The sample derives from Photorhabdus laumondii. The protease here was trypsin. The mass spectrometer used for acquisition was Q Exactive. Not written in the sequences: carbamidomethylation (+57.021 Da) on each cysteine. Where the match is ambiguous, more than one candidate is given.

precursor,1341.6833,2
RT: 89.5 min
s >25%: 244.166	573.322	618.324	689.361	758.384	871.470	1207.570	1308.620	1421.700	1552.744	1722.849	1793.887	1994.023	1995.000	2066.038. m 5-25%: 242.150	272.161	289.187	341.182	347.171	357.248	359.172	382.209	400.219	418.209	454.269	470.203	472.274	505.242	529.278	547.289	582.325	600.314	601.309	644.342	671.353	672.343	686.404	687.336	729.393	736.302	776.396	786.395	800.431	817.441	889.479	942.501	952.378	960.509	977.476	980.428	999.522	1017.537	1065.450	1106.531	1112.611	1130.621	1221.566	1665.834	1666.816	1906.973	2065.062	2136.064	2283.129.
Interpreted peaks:
- y2, 244.17
- y3, 357.25
- y4, 472.27
- y5, 573.32
- y6, 686.40
- y7, 817.44
- y8, 977.48
- y9, 1106.53
- y10, 1207.57
- y11, 1308.62
- y12, 1421.70
- y13, 1552.74
- y14, 1665.83
- y15, 1722.85
- y16, 1793.89
- y17, 1906.97
- y18, 1994.02
- y19, 2065.06
- y20, 2136.06
- y21, 2283.13
- b3, 272.16
- b4, 400.22
- b5, 547.29
- b6, 618.32
- b7, 689.36
- b8, 776.40
- b9, 889.48
- b10, 960.51
- b11, 1017.54
- b12, 1130.62
- y4-18, 454.27
- y7-17, 800.43
- b4-18, 382.21
- b5-18, 529.28
- b6-18, 600.31
- b7-18, 671.35
- b7-17, 672.34
- b8-18, 758.38
- b9-18, 871.47
- b10-18, 942.50
- b11-18, 999.52
- b12-18, 1112.61
- internal LQ, 242.15
- internal QFA, 347.17
- internal QFAA, 418.21
- b6-18 iso1, 601.31
- y14 iso1, 1666.82
- y18 iso1, 1995.00
- y19 iso1, 2066.04
Matches:
1. SALQFAASIAGLMITTECMITDLPK: 0.99
Precursor error: +1.6 ppm
Matched intensity: 89%
Cleavages seen: 21 of 24
Protein: Chaperonin GroEL (groEL, Q7MAZ7)
Residues: 502-526
Taxon: Photorhabdus laumondii
Precursor neutral mass: 2681.352 Da